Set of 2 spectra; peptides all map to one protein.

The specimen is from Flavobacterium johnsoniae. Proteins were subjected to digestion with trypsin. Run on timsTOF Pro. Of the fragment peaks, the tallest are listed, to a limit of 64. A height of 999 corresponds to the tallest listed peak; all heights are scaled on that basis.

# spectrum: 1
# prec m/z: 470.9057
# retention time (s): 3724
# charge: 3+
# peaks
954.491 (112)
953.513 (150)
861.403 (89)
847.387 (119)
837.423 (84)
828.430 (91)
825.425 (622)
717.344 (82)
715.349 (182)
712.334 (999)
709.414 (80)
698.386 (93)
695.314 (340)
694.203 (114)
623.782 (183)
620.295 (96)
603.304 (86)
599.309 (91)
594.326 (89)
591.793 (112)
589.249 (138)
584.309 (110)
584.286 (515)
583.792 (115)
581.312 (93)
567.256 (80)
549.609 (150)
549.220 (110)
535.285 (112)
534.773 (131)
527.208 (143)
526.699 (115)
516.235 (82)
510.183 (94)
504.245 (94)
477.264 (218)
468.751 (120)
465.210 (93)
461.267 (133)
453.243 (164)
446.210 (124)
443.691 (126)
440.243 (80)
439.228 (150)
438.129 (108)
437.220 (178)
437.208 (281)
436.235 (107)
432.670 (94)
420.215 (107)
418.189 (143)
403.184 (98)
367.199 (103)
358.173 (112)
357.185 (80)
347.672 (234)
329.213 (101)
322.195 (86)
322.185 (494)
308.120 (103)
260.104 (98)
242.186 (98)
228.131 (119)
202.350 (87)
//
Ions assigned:
mz,ion
228.131,int LN
242.186,int KI
322.185,y2
347.672,y5-H2O++
437.208,y3
468.751,y7-NH3++
477.264,y7++
504.245,int IQFD
534.773,y8++
567.256,y4-NH3
584.286,y4
591.793,y9++
695.314,y5-NH3
712.334,y5
825.425,y6
953.513,y7
Candidate sequences:
1) DLNDKIQFDFR (confidence 0.99)

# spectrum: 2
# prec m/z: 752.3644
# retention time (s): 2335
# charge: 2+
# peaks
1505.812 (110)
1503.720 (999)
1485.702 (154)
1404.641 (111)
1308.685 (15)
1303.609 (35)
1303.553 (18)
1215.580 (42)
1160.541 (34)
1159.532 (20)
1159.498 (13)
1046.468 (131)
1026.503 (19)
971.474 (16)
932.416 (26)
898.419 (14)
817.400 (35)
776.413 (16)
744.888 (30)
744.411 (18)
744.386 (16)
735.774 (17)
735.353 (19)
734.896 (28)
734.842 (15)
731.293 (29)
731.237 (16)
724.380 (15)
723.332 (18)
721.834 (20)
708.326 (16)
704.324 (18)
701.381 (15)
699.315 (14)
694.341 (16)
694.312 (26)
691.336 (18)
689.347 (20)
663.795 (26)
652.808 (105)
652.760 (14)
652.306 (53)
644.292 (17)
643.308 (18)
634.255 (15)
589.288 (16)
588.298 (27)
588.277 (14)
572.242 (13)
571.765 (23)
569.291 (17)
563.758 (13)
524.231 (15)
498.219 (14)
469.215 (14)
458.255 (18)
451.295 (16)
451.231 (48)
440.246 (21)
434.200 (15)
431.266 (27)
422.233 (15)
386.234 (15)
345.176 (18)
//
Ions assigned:
mz,ion
345.176,b4
434.200,y3-NH3
440.246,b5-H2O
451.231,y3
458.255,b5
571.765,y9-NH3++
588.298,y4
643.308,y11-H2O++
652.306,y11++
689.347,y5
694.312,y12-NH3++
817.400,y6
898.419,b9-H2O
932.416,y7
1046.468,y8
1159.532,y9
1303.609,y11
1404.641,y12
1503.720,p
Candidate sequences:
1) VTSGINDQTHFER (confidence 0.99)

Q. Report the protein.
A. Putative porin (SAMN05444388_11364, A0A1M5UA42).

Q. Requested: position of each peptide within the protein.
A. VTSGINDQTHFER (313-325), DLNDKIQFDFR (414-424).

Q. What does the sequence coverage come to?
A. covered=24; length=657 residues; coverage=4%